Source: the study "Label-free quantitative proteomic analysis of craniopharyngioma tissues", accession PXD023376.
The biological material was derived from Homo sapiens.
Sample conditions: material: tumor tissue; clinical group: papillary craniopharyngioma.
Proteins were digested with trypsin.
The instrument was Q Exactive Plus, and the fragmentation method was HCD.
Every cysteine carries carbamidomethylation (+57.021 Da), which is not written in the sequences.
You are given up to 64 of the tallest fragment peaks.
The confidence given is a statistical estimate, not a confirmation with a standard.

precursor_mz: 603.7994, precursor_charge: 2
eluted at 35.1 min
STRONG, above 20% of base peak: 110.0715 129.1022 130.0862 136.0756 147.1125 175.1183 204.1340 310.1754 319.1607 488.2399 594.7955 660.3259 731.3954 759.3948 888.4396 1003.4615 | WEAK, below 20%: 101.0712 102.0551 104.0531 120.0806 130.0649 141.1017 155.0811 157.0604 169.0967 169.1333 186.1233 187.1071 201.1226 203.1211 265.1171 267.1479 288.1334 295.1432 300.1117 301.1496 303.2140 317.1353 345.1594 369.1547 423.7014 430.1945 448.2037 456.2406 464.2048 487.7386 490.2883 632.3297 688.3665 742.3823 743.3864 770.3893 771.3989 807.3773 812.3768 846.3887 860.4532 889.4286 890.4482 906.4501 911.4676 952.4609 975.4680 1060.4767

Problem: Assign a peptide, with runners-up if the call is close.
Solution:
1. CRFPVVEN(+0.98)GK [0.99]

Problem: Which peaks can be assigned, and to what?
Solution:
- y1, 147.1125
- y2, 204.1340
- y3, 319.1607
- y4, 448.2037
- y7, 743.3864
- y8, 890.4482
- b2, 317.1353
- b3, 464.2048
- b5, 660.3259
- b6, 759.3948
- b7, 888.4396
- b8, 1003.4615
- b9, 1060.4767
- y1-H2O, 129.1022
- y1-NH3, 130.0862
- y2-H2O, 186.1233
- y2-NH3, 187.1071
- y3-H2O, 301.1496
- y4-H2O, 430.1945
- b2-NH3, 300.1117
- a5, 632.3297
- a6, 731.3954
- a8, 975.4680
- precursor-H2O^2, 594.7955
- E immonium, 102.0551
- F immonium, 120.0806

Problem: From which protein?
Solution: Membrane cofactor protein (CD46, P15529), residues 228 to 237.